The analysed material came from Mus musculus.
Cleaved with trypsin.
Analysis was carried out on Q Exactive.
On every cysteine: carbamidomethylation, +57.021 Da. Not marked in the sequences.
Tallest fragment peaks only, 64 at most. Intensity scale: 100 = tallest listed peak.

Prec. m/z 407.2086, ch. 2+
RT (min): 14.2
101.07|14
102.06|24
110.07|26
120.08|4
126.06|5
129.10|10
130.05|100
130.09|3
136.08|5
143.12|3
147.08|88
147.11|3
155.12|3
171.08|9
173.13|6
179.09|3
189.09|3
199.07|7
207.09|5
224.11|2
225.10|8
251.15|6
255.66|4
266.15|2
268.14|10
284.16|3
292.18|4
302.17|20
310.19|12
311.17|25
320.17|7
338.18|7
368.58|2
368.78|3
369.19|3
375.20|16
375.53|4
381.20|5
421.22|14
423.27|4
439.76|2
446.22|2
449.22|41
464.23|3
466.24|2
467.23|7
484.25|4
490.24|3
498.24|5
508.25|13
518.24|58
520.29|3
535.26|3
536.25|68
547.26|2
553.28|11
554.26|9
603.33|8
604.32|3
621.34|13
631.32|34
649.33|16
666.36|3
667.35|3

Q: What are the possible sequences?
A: ESIHSIQ
Conf.: highly likely
Could also be: none in contention

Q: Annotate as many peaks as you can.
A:
  101.07 imm. Q
  102.06 a1
  110.07 imm. H
  130.05 y1-NH3
  147.08 y1
  189.09 a2
  199.07 b2-H2O
  207.09 int HS-H2O
  225.10 int HS
  251.15 int IH
  302.17 a3
  320.17 int SIH-H2O
  338.18 int SIH
  449.22 b4-H2O
  466.24 y4-H2O
  467.23 b4
  484.25 y4
  536.25 b5-H2O
  554.26 b5
  649.33 b6-H2O
  666.36 y6-H2O
  667.35 b6

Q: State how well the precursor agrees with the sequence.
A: Calculation gives m/z 407.2087, hence an error of -0.2 ppm.

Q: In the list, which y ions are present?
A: y1 and y4.

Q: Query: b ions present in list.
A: b4, b5 and b6.